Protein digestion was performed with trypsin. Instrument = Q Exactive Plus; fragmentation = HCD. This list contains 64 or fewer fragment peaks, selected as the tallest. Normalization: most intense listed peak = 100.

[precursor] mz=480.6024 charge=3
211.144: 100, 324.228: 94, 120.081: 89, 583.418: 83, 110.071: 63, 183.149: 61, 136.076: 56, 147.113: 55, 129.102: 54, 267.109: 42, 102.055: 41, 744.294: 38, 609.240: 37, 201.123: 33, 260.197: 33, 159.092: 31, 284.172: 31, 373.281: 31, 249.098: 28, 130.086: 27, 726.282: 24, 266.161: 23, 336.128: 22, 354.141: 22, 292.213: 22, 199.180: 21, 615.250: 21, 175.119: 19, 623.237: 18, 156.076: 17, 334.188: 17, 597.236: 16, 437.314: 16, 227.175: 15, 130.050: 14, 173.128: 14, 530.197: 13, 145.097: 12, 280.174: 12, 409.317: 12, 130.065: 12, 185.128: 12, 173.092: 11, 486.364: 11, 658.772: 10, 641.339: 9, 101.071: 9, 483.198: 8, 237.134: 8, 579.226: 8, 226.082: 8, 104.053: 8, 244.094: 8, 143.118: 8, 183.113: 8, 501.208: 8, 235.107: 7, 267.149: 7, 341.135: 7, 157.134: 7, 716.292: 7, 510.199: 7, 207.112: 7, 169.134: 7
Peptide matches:
#1 EHSFNELPILIK (0.99)
Bonds covered: 10 of 11
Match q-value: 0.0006
Residues the ladder does not order: E1-H2
Interpreted peaks:
mz,ion
147.11,y1 +K
260.20,y2 +I
373.28,y3 +L
486.36,y4 +I
583.42,y5 +P
292.21,y5^2
267.11,b2 +EH
354.14,b3 +S
501.21,b4 +F
615.25,b5 +N
744.29,b6 +E
129.10,y1-H2O
130.09,y1-NH3
249.10,b2-H2O
336.13,b3-H2O
483.20,b4-H2O
597.24,b5-H2O
726.28,b6-H2O
102.06,a1
183.15,internal LP-CO
199.18,internal IL-CO
207.11,internal SF-CO
211.14,internal LP
226.08,internal NE-H2O
227.18,internal IL
235.11,internal SF
244.09,internal NE
324.23,internal LPI
437.31,internal LPIL
110.07,imm(H)
120.08,imm(F)